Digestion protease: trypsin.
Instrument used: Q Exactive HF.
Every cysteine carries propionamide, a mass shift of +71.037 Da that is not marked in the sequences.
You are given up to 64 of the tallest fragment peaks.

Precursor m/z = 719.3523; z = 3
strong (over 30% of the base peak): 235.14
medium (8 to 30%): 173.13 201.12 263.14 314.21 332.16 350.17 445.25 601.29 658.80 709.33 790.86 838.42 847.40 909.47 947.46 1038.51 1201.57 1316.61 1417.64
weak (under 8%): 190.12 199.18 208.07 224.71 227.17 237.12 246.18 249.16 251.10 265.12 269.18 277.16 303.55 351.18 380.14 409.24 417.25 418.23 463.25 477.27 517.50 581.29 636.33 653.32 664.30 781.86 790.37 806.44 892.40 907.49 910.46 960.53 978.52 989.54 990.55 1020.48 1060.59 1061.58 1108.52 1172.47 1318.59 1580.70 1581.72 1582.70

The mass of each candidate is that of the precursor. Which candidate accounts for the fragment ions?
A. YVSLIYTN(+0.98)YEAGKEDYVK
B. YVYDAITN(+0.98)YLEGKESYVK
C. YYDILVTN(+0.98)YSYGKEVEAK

Candidate A. b and y ion matches: 19 for A, 4 for B and 1 for C.

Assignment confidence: firm, 99%
Fragment annotation: 173.13 [int(SL-28)]; 199.18 [int(LI-28)]; 201.12 [int(SL)]; 227.17 [int(LI)]; 235.14 [a2]; 237.12 [int(YT-28)]; 246.18 [y2]; 249.16 [int(IY-28)]; 263.14 [b2]; 265.12 [int(YT)]; 277.16 [int(IY)]; 314.21 [int(SLI)]; 332.16 [b3-18]; 350.17 [b3]; 380.14 [int(YTN(+0.98))]; 409.24 [y3]; 445.25 [b4-18]; 463.25 [b4]; 477.27 [int(SLIY)]; 601.29 [y10(2+)]; 653.32 [y5]; 658.80 [y11(2+)]; 709.33 [y12(2+)]; 781.86 [y13-18(2+)]; 790.86 [y13(2+)]; 838.42 [y7]; 847.40 [y14(2+)]; 909.47 [y8]; 947.46 [y16(2+)]; 1020.48 [y9-18]; 1038.51 [y9]; 1201.57 [y10]; 1316.61 [y11]; 1417.64 [y12]; 1580.70 [y13]